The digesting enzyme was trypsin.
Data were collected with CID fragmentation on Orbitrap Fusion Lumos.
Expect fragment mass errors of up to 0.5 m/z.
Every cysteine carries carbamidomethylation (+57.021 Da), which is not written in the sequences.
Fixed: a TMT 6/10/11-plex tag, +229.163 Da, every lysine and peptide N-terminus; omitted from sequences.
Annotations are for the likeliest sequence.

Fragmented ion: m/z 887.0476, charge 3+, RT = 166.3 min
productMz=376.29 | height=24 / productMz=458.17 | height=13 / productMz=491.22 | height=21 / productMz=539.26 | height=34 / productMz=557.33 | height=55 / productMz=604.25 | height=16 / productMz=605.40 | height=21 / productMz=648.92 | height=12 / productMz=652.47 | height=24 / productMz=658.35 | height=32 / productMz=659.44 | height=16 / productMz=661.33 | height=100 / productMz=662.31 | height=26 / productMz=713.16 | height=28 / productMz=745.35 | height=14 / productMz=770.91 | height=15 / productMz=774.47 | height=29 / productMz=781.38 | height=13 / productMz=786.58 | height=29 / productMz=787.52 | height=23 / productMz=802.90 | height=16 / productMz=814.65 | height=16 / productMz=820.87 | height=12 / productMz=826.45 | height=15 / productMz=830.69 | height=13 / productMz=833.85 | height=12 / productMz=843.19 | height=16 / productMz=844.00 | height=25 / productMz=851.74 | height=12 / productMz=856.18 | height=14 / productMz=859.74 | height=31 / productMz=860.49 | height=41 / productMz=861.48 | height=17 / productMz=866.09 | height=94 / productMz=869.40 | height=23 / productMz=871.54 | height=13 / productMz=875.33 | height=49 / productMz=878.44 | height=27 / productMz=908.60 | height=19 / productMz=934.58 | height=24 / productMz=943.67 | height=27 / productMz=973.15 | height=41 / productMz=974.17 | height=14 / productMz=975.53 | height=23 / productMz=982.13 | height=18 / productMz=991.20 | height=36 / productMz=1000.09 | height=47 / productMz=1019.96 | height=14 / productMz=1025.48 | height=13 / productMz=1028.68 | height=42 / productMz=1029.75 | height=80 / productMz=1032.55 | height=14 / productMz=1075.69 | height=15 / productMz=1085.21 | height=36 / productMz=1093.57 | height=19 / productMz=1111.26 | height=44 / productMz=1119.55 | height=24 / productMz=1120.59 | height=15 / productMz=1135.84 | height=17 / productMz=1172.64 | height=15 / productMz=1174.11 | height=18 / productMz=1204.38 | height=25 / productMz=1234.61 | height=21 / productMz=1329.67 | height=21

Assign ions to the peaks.
y4	491.22
y5 +L	604.25
y6 +G	661.33
y7 +L	774.47
y10 +GM[Oxidation]D	1093.57
y13 2+ +CGD	713.16
y14 2+ +D	770.91
y15 2+ +S	814.65
b2 +EV	458.17
b3 +V	557.33
b4 +T	658.35
b5 +S	745.35
b6 +D	860.49
b7 +D	975.53
b8 +G	1032.55
b9 +S	1119.55
b10 +D	1234.61
b16 2+	943.67
b17 2+ +L	1000.09
b18 2+ +G	1028.68
b19 2+ +L	1085.21
y16-H2O 2+	833.85
b16-H2O 2+	934.58
b17-H2O 2+	991.20
b4 iso1	659.44
y6 iso1	662.31
b6 iso1	861.48
b9 iso1	1120.59

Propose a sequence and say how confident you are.
1. EVVTSDDGSDCGDGM[Oxidation]DLGLTHSF, 0.99

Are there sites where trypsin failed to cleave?
Count: 0.

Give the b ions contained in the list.
b2, b3, b4, b5, b6, b7, b8, b9, b10, b16, b17, b18 and b19.

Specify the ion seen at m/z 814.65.
The peak at m/z 814.65 is assigned to y15 2+, which represents the last 15 residues (SDCGDGMDLGLTHSF), charge 2+.

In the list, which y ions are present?
y4, y5, y6, y7, y10, y13, y14 and y15.